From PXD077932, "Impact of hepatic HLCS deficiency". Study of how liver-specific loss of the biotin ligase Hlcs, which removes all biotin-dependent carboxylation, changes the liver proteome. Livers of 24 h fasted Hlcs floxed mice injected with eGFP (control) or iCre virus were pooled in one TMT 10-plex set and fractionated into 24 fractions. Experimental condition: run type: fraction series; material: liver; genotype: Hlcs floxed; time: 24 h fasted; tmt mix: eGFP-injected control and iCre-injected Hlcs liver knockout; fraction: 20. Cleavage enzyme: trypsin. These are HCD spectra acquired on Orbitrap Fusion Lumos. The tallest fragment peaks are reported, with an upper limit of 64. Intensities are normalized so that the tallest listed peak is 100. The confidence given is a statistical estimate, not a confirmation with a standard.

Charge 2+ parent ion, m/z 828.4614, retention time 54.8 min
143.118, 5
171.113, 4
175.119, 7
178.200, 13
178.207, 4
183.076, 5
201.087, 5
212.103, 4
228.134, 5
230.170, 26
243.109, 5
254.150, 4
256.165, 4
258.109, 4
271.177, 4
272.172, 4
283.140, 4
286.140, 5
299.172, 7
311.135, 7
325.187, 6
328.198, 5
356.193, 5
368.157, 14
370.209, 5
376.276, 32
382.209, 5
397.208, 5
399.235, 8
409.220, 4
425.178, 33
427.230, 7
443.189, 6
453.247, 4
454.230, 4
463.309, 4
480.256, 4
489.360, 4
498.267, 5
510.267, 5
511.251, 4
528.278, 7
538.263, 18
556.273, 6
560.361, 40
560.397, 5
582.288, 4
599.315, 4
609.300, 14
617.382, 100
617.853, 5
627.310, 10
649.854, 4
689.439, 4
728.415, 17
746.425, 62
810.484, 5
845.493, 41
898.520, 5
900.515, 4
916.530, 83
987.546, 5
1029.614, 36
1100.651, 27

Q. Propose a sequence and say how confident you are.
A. EAGAGGLAIAVEGPSK[+229.1629]
How sure: 99%

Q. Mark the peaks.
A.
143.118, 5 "GL-CO internal"
171.113, 4 "GL internal"
175.119, 7 "?"
178.200, 13 "?"
178.207, 4 "?"
183.076, 5 "b2-H2O"
201.087, 5 "b2"
212.103, 4 "?"
228.134, 5 "GGL internal"
230.170, 26 "whole tag"
243.109, 5 "GAGG internal"
254.150, 4 "?"
256.165, 4 "AIA internal"
258.109, 4 "b3"
271.177, 4 "?"
272.172, 4 "?"
283.140, 4 "?"
286.140, 5 "VEG internal"
299.172, 7 "AGGL internal"
311.135, 7 "b4-H2O"
325.187, 6 "?"
328.198, 5 "?"
356.193, 5 "?"
368.157, 14 "b5-H2O"
370.209, 5 "?"
376.276, 32 "y1"
382.209, 5 "?"
397.208, 5 "?"
399.235, 8 "?"
409.220, 4 "?"
425.178, 33 "b6-H2O"
427.230, 7 "?"
443.189, 6 "b6"
453.247, 4 "?"
454.230, 4 "?"
463.309, 4 "y2"
480.256, 4 "?"
489.360, 4 "?"
498.267, 5 "?"
510.267, 5 "?"
511.251, 4 "?"
528.278, 7 "a7"
538.263, 18 "b7-H2O"
556.273, 6 "b7"
560.361, 40 "y3"
560.397, 5 "?"
582.288, 4 "?"
599.315, 4 "a8"
609.300, 14 "b8-H2O"
617.382, 100 "y4"
617.853, 5 "?"
627.310, 10 "b8"
649.854, 4 "?"
689.439, 4 "?"
728.415, 17 "?"
746.425, 62 "y5"
810.484, 5 "?"
845.493, 41 "y6"
898.520, 5 "y7-H2O"
900.515, 4 "?"
916.530, 83 "y7"
987.546, 5 "?"
1029.614, 36 "y8"
1100.651, 27 "y9"

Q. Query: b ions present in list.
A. b2, b3, b6, b7 and b8.